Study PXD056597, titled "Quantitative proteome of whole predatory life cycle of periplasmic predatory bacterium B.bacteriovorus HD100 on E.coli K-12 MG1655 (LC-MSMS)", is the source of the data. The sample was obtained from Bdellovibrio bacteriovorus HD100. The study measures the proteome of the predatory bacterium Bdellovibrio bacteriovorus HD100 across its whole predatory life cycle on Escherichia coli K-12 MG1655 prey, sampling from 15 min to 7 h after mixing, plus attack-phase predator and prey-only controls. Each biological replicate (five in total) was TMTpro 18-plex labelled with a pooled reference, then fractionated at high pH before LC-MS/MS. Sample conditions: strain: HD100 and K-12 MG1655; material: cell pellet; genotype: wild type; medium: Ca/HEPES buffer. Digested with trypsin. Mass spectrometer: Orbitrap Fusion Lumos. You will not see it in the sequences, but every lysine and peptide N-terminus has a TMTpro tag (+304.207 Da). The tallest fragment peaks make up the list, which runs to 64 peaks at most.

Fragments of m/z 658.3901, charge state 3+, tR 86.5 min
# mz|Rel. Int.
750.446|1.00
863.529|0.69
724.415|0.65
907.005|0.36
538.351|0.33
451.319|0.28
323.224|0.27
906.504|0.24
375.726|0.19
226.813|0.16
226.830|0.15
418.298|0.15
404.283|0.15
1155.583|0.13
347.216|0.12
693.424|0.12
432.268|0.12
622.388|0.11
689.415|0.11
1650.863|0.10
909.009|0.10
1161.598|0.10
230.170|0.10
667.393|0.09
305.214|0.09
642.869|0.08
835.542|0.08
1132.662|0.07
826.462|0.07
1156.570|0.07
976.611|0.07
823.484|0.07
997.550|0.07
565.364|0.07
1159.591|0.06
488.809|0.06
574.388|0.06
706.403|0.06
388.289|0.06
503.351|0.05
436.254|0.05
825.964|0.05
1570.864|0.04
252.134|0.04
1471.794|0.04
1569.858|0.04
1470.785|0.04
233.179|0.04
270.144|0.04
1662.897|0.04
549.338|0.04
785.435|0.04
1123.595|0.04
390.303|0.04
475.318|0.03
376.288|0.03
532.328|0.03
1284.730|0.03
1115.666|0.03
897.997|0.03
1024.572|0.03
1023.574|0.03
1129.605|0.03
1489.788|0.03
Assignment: IFGAGLLSSVGESK, 99%
Monoisotopic mass: 1972.1490 Da
Precursor error: -0.3 ppm
Peak labels: 750.45 (b5), 863.53 (b6), 724.42 (y4), 538.35 (y2), 451.32 (y1), 418.30 (b1), 693.42 (b4), 622.39 (b3), 667.39 (y3), 305.21 (cleaved tag), 1132.66 (b9-H2O), 976.61 (b7), 823.48 (y5), 997.55 (y7), 565.36 (b2), 706.40 (y4-H2O), 390.30 (a1)